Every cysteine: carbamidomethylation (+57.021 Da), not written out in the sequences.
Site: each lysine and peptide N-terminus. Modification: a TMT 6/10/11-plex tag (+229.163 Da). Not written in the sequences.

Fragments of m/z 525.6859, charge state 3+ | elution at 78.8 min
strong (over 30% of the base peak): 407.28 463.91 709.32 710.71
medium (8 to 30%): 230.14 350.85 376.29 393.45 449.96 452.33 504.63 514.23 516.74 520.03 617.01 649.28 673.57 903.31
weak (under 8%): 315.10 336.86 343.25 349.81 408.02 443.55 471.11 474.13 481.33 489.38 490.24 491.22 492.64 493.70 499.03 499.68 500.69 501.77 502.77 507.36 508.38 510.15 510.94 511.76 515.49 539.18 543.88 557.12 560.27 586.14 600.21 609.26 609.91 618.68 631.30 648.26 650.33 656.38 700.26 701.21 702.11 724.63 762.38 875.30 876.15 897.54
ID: IKLIEGSK
Reliability: near certain
Molecular formula: C64[13C]12H134N13[15N]3O18 | Calculated mass: 1574.0376 Da | Mass error: -1.1 ppm | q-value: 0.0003 | Protein's organism: Homo sapiens | Residues the ladder does not order: E5-S7
Assignments: b4++ = 463.91 | b3++ = 407.28 | y4+ = 649.28 | y7++ = 617.01 | b2++ = 350.85 | y1+ = 376.29 | y5+ = 762.38 | y4+ iso1 = 650.33 | b1+ = 343.25 | a1+ = 315.10

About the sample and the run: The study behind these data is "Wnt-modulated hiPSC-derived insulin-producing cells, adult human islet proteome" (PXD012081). The sample material stems from Homo sapiens. Conditions of this sample: run type: fraction series; material: hiPSC-derived pancreatic endocrine cells and adult pancreatic islets (mixed in TMT pool); extract: basic pH reversed-phase peptide fraction. Proteolytic enzyme: trypsin. Instrument: Orbitrap Fusion; fragmentation: CID. Fragment tolerance: 0.5 m/z.